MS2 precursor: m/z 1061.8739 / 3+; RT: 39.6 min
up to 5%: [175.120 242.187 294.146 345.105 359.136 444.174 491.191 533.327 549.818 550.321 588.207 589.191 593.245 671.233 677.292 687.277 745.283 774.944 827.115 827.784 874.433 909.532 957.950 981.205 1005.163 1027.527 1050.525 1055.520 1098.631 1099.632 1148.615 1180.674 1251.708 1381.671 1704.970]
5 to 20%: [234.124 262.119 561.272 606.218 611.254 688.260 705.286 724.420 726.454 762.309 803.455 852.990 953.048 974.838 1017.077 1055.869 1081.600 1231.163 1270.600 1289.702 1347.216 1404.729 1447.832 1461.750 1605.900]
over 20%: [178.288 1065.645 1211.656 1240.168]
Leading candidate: NFNDDVGPYEQSLVGTPVADPNKPLE(me)VVR (fair, 80%); or another sequence or form (speculative, 20%)
Explained peaks:
  175.120 y_1+
  234.124 a_2+
  262.119 b_2+
  345.105 internal NDD
  359.136 b_3-NH3+
  444.174 internal NDDV
  491.191 b_4+
  533.327 y_9++
  588.207 b_5-H2O+
  589.191 b_5-NH3+
  606.218 b_5+
  677.292 a_6+
  687.277 b_6-H2O+
  688.260 b_6-NH3+
  705.286 b_6+
  724.420 y_13++
  726.454 y_6+
  745.283 b_7-NH3+
  762.309 b_7+
  774.944 y_14++
  803.455 y_15++
  852.990 y_16++
  909.532 y_17++
  953.048 y_18++
  974.838 y_27+++
  1017.077 y_19++
  1055.869 precursor-H2O+++
  1065.645 y_9+
  1081.600 y_20++
  1180.674 y_10+
  1211.656 y_22++
  1231.163 y_23-H2O++
  1240.168 y_23++
  1251.708 y_11+
  1289.702 y_24++
  1347.216 y_25++
  1404.729 y_26++
  1447.832 y_13+
  1461.750 y_27++
  1605.900 y_15+
  1704.970 y_16+

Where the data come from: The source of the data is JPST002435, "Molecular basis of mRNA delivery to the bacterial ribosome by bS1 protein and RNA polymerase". The sample was sourced from Escherichia coli. The proteins were cleaved with trypsin. Acquisition details: instrument Orbitrap Fusion Lumos, fragmentation HCD.